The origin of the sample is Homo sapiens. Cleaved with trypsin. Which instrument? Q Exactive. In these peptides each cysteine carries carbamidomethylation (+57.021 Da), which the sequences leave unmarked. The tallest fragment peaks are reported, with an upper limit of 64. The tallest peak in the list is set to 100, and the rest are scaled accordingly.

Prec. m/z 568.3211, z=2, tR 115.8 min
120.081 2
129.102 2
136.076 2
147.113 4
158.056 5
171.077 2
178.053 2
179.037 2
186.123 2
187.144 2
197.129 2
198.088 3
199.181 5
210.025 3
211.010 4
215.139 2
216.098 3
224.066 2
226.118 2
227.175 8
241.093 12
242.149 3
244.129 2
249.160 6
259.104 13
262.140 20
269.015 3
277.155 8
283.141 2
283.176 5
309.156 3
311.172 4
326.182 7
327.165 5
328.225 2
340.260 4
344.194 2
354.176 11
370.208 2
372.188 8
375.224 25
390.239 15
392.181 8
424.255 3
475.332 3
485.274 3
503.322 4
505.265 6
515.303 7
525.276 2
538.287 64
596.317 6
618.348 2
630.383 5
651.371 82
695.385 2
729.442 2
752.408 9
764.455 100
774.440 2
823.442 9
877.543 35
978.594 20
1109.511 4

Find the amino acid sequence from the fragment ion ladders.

The 2+ precursor at m/z 568.3211 corresponds to a neutral mass of 1134.628 Da.

We read the y series from the C-terminus, starting from water plus a proton (19.018):
y1 147.113: +128.095 = K
y2 262.140: +115.027 = D
y3 375.224: +113.084 = L/I
y4 538.287: +163.063 = Y
y5 651.371: +113.084 = L/I
y6 764.455: +113.084 = L/I
y7 877.543: +113.088 = L/I
y8 978.594: +101.051 = T
How far from the last y ion to MH+? 157.04 = N with the terminal +43.01

Series: b; read from: N-terminus; start: a proton (1.007):
b1 158.056: +157.049 = N with the terminal +43.01
b2 259.104: +101.048 = T
b3 372.188: +113.084 = L/I
b4 485.274: +113.086 = L/I

Matched to (carb)-NTLIIYLDK, 1134.628 Da calc. These steps cannot tell L from I.

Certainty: 90%
Explained peaks:
y1: 147.113
y2: 262.140
y3: 375.224
y4: 538.287
y5: 651.371
y6: 764.455
y7: 877.543
y8: 978.594
b1: 158.056
b2: 259.104
b3: 372.188
b4: 485.274
y1-H2O: 129.102
y2-H2O: 244.129
b2-H2O: 241.093
b3-H2O: 354.176
a3: 344.194
internal TL-CO: 187.144
internal TL-H2O: 197.129
internal LI-CO: 199.181
internal TL: 215.139
internal LI: 227.175
internal IY-CO: 249.160
internal IY: 277.155
internal TLI: 328.225
internal LII: 340.260
internal IIY: 390.239
internal YLD: 392.181
internal LIIY: 503.322
internal IYLD: 505.265
imm. Y: 136.076